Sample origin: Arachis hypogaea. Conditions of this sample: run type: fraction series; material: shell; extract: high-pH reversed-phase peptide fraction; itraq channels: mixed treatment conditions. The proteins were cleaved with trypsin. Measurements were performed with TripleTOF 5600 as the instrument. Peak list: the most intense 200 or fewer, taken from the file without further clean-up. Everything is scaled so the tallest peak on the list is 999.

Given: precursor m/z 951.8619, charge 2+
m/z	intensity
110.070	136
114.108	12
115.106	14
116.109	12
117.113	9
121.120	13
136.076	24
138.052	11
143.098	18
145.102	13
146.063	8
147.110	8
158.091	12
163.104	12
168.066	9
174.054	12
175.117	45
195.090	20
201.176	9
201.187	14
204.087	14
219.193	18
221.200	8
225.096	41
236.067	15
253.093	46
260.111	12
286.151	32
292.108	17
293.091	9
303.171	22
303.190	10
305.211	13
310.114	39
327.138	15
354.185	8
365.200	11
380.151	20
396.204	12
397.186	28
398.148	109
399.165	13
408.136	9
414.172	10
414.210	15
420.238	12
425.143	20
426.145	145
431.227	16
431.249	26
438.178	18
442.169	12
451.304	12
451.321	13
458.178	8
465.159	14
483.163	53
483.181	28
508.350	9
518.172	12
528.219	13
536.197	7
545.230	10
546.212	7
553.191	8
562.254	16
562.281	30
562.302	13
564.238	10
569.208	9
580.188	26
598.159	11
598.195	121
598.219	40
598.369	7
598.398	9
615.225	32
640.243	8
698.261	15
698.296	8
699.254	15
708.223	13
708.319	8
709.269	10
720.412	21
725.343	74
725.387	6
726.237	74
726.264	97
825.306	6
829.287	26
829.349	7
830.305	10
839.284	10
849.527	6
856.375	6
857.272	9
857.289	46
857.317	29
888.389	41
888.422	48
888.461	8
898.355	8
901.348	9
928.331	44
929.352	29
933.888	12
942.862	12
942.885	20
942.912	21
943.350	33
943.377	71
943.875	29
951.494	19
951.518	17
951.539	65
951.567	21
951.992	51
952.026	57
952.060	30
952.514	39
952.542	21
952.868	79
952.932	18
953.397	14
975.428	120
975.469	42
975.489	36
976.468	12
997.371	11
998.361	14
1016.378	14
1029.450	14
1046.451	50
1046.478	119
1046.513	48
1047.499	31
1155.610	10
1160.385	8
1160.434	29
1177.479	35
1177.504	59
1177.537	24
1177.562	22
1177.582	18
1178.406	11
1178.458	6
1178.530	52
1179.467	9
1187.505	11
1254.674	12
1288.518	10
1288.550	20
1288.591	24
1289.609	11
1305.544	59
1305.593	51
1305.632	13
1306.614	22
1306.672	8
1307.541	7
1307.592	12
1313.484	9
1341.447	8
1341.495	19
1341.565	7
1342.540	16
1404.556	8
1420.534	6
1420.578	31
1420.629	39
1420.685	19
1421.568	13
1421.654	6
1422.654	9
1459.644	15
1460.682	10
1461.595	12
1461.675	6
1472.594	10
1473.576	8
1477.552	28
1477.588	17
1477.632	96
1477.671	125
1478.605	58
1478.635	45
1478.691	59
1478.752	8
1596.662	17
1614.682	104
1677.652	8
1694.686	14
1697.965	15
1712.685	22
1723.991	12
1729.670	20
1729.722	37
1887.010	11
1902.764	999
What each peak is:
175.117: y1
562.281: y4
725.343: y5
888.389: y6
975.428: y7
1046.478: y8
1177.504: y9
1305.593: y10
1420.578: y11
1477.632: y12
1614.682: y13
1729.722: y14
426.145: b3
483.163: b4
598.195: b5
726.264: b6
857.289: b7
928.331: b8
1178.406: b10
1341.495: b11
158.091: y1-NH3
286.151: y2-NH3
414.210: y3-NH3
708.319: y5-NH3
1029.450: y8-NH3
1288.550: y10-NH3
1596.662: y13-H2O
1712.685: y14-NH3
408.136: b3-H2O
465.159: b4-H2O
580.188: b5-H2O
839.284: b7-H2O
997.371: b9-H2O
1160.434: b10-H2O
146.063: a1
398.148: a3
698.261: a6
942.885: p-H2O++
943.377: p-NH3++
1902.764: p
195.090: HG internal
253.093: DH internal
310.114: DHG internal
425.143: DHGD internal
438.178: HGDQ internal
458.178: YYM internal
110.070: Imm-H
136.076: Imm-Y
114.108: reporter
115.106: reporter
116.109: reporter
117.113: reporter
121.120: reporter
943.875: p-NH3++ 13C
1478.635: y12 13C
Assignment: [+42.0106]-MDHGDQMASYYMQQR (0.99)
Modified residues: acetylation on the N-terminus
Elemental formula: C78H115N23O27S3
Calculated monoisotopic mass: 1901.7495 Da
Share of listed intensity explained: 54%
Backbone bonds with an ion: 12 of 14
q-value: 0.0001